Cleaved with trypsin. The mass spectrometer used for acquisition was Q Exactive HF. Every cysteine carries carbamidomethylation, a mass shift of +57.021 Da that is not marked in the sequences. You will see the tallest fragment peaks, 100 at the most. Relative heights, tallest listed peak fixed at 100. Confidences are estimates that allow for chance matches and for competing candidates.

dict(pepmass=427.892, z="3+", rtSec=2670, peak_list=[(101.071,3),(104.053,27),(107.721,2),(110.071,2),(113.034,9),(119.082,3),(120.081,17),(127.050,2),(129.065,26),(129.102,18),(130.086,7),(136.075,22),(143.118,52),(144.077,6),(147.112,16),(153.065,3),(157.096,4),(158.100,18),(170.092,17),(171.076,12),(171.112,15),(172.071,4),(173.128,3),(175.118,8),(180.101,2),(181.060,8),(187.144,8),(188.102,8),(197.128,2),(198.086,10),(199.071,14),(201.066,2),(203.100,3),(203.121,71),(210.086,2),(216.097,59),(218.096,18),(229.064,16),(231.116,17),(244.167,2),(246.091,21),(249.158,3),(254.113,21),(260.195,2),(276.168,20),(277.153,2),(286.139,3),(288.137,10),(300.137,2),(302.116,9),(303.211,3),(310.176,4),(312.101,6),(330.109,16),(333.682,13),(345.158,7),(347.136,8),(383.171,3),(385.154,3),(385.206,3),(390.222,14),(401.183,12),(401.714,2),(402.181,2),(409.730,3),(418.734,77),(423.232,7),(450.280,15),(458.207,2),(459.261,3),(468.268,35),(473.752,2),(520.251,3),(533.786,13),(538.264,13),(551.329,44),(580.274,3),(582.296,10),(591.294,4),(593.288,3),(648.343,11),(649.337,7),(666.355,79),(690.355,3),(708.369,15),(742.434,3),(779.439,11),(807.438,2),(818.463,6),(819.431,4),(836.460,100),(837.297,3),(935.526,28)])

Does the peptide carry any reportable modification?
None.

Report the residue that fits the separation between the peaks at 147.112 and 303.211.
Taking the difference yields 156.099, in agreement with arginine (R), residue mass 156.101.

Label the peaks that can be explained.
836.460 is y7, 666.355 is y5, 418.734 is y7^2+, 203.121 is MV-28 internal, 216.097 is b2, 143.118 is GL-28 internal, 551.329 is y4, 468.268 is y8^2+, 935.526 is y8, 104.053 is imm(M), 246.091 is NM internal, 276.168 is y4^2+, 129.102 is y1-18, 218.096 is NM-28 internal, 120.081 is imm(F), 231.116 is MV internal, 330.109 is b3-17, 147.112 is y1, 171.112 is GL internal, 450.280 is y3, 390.222 is y6^2+, 199.071 is b2-17, 333.682 is y5^2+, 533.786 is y9^2+, 779.439 is y6, 648.343 is y5-18, 288.137 is MVG internal, 582.296 is y10-17^2+, 198.086 is b2-18, 188.102 is a2, 347.136 is b3, 130.086 is y1-17, 345.158 is NMV internal, 157.096 is VG internal, 819.431 is y7-17, 303.211 is y2, 286.139 is GLD internal, 459.261 is y8-18^2+, 385.206 is VGLD internal, 409.730 is y7-18^2+, 520.251 is DTFR internal, 402.181 is NMVG internal

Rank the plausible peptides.
TNMVGLDTFRK (99%)

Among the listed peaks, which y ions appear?
y1, y2, y3, y4, y5, y6, y7, y8 and y9.